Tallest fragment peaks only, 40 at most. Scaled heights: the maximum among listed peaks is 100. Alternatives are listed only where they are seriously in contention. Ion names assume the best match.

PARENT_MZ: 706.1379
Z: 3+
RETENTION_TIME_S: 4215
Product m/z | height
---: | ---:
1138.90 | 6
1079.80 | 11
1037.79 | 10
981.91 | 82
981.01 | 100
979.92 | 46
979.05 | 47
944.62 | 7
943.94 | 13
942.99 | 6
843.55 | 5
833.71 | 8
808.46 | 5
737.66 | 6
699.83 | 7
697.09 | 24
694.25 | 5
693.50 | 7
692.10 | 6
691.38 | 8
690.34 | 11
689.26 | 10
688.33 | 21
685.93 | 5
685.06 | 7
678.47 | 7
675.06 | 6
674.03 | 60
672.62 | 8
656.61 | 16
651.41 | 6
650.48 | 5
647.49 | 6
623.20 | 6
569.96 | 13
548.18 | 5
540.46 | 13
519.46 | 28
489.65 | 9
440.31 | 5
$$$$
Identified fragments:
y4: 1037.79
y4++: 519.46
y5 +T: 1138.90
y5++: 569.96
y8++ +AAV: 690.34
b1 +(tmtpro)-K(tmtpro): 737.66
b2 +A: 808.46
b5 +AVT: 1079.80
b5++: 540.46
b8++ +PGK(tmtpro): 833.71
Ranking:
1. (tmtpro)-K(tmtpro)AAVTPGK(tmtpro)K(tmtpro) | 99%
Error: +1.6 ppm
Cleavages seen: 5 of 8
Residues whose order the peaks leave open: A3-V4, P6-K8

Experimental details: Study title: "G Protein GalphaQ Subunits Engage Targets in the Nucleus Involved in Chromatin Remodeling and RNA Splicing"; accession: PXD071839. The sample is from Homo sapiens. Conditions of this sample: strain: HEK293A; material: cells; extract: streptavidin pulldown of biotinylated proteins; multiplexed conditions: Galphaq(Q209L)-TurboID, Galphaq(wild type)-TurboID, TurboID-CaaX control. The peptides come from proteins digested with trypsin. Measured on Orbitrap Fusion (CID). Fragment tolerance: 0.5 m/z.